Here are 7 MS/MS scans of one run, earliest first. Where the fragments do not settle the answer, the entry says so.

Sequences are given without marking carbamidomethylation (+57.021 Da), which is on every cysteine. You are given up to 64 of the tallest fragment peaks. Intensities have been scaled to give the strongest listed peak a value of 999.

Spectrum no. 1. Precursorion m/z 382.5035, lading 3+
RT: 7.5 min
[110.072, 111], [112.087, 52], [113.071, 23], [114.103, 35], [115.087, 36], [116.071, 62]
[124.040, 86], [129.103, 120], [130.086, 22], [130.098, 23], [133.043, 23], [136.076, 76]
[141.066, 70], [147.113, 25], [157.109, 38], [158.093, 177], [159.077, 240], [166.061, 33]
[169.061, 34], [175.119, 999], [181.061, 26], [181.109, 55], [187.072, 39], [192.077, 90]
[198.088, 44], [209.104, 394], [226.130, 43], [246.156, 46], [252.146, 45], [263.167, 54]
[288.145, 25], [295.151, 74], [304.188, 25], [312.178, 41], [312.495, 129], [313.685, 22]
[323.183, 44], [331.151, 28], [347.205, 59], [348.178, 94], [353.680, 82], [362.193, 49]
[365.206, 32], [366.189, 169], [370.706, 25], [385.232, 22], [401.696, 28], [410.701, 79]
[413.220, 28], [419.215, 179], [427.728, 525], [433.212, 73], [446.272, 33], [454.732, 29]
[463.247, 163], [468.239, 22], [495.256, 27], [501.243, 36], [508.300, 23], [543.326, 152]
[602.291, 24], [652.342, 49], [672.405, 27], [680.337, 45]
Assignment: CCGGGEPRPR (strong)
Theoretical neutral mass: 1144.4866 Da
Precursor error: +1.8 ppm
Bond coverage: 3 of 9
Assignments: 175.12 y1, 263.17 y4²⁺, 413.22 y8²⁺, 157.11 y1-H2O, 158.09 y1-NH3, 508.30 y4-NH3, 133.04 a1, 112.09 R-NH3 immonium

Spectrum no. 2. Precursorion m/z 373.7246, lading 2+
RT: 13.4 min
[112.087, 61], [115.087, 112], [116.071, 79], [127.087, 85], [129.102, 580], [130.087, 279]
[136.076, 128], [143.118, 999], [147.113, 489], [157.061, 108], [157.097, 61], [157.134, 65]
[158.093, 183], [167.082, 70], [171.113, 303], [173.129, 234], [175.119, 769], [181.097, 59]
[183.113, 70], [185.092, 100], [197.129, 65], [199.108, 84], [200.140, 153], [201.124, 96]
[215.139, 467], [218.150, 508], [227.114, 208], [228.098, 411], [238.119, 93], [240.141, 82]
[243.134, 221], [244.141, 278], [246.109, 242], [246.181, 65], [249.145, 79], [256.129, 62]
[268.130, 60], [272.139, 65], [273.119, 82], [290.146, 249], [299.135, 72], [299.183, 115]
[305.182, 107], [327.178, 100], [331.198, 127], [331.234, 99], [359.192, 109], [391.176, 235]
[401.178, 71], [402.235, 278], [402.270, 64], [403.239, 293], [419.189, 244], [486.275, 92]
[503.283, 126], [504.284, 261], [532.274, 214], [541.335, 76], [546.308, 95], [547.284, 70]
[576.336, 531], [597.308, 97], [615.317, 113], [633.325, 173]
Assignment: no reliable match

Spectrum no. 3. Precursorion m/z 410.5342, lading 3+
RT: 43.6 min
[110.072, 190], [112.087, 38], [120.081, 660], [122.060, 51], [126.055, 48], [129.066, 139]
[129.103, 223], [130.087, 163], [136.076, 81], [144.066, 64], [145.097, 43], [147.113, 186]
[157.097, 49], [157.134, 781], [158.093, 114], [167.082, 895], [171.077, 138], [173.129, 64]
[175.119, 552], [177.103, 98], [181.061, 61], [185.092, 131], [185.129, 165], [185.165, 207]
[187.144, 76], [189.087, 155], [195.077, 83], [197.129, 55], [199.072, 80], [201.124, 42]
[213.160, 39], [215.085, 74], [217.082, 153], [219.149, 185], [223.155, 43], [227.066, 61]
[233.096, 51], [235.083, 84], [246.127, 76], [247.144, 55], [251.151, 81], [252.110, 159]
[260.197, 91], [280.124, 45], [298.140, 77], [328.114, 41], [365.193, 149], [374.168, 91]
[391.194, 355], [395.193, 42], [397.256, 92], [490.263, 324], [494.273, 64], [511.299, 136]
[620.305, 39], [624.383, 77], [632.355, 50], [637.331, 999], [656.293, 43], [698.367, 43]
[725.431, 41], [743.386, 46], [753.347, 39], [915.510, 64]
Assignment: EMEDTLNHLK (strong)
Theoretical neutral mass: 1228.5758 Da
Precursor error: +4.0 ppm
Bond coverage: 6 of 9
Assignments: 147.11 y1, 260.20 y2, 397.26 y3, 511.30 y4, 624.38 y5, 725.43 y6, 129.10 y1-H2O, 130.09 y1-NH3, 494.27 y4-NH3, 233.10 a2, 110.07 H immonium

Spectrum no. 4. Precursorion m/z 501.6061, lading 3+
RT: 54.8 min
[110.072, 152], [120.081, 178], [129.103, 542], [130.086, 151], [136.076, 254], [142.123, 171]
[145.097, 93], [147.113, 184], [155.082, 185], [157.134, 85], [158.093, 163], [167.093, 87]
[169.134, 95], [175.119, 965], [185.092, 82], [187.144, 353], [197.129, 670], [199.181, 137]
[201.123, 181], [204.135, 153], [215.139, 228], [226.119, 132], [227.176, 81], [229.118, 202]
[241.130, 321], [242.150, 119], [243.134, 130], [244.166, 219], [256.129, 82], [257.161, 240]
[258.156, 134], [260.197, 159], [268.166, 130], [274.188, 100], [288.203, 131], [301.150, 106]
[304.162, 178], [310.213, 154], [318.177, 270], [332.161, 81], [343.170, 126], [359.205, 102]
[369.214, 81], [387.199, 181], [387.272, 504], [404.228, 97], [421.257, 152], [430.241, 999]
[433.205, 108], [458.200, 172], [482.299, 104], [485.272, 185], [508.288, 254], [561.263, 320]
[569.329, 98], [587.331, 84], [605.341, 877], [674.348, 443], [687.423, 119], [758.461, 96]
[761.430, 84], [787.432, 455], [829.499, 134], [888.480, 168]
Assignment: unassigned

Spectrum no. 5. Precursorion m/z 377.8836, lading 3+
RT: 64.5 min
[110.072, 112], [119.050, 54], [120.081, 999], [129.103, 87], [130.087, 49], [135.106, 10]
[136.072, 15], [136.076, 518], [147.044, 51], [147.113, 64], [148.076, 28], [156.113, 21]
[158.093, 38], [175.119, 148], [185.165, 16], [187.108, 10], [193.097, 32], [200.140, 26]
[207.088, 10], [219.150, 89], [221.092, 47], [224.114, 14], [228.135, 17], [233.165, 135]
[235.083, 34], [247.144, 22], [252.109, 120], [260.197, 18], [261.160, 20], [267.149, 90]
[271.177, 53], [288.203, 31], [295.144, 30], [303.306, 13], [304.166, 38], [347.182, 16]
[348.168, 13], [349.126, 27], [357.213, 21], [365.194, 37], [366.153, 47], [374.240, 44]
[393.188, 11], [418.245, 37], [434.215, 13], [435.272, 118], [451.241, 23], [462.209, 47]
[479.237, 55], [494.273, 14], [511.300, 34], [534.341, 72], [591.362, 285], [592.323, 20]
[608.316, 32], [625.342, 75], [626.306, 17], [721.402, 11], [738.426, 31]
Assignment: VFFINHNIK (very strong)
Theoretical neutral mass: 1130.6237 Da
Precursor error: +4.7 ppm
Bond coverage: 7 of 8
Assignments: 147.11 y1, 260.20 y2, 374.24 y3, 511.30 y4, 625.34 y5, 738.43 y6, 247.14 b2, 129.10 y1-H2O, 130.09 y1-NH3, 357.21 y3-NH3, 494.27 y4-NH3, 608.32 y5-NH3, 721.40 y6-NH3, 219.15 a2, 365.19 int. INH, 366.15 int. NHN, 479.24 int. INHN, 110.07 H immonium, 120.08 F immonium

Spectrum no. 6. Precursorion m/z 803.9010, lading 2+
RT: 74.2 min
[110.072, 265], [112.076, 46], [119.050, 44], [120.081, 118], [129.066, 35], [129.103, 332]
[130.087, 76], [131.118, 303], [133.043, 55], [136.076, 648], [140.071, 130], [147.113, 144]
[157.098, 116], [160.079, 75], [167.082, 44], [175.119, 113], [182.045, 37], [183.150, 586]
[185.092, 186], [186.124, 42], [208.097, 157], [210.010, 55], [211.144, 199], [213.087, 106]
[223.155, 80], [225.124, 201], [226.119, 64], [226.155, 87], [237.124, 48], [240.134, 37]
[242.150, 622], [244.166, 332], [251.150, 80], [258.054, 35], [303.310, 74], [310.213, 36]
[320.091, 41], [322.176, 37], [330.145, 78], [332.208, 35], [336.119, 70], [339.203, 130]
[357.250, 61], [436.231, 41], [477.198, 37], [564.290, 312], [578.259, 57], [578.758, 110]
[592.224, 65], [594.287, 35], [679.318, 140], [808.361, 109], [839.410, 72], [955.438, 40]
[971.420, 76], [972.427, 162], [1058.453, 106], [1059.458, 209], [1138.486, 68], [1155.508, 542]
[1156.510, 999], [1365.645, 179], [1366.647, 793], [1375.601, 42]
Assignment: IQPLPSYEDQNFR (very strong)
Theoretical neutral mass: 1605.7787 Da
Precursor error: +5.4 ppm
Bond coverage: 10 of 12
Assignments: 175.12 y1, 436.23 y3, 564.29 y4, 679.32 y5, 808.36 y6, 971.42 y7, 1058.45 y8, 1155.51 y9, 578.26 y9²⁺, 1365.65 y11, 242.15 b2, 339.20 b3, 1138.49 y9-NH3, 225.12 b2-NH3, 322.18 b3-NH3, 477.20 int. PSYE, 592.22 int. PSYED, 120.08 F immonium, 136.08 Y immonium

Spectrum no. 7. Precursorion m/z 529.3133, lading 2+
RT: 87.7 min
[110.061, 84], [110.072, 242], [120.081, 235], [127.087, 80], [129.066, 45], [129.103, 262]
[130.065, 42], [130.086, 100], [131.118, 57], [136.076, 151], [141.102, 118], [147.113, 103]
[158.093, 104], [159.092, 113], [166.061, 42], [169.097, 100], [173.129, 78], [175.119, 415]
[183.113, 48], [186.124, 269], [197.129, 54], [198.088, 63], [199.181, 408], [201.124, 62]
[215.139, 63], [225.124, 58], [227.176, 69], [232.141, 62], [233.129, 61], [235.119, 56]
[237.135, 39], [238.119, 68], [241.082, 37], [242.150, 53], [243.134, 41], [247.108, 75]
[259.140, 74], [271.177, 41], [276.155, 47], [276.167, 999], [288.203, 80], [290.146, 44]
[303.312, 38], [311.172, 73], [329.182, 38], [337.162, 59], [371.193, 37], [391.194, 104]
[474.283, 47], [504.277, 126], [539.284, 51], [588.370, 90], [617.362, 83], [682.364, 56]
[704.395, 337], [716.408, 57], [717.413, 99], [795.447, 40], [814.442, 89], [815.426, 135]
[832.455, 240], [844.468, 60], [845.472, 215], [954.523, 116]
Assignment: unassigned

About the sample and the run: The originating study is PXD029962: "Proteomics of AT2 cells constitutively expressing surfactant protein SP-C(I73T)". Origin (species): Mus musculus. Experimental condition: strain: C57BL/6J; material: isolated lung alveolar type 2 cells; genotype: wild type (WT/CreERT). For digestion, trypsin was used. Mass spectrometer Q Exactive HF, fragmentation HCD.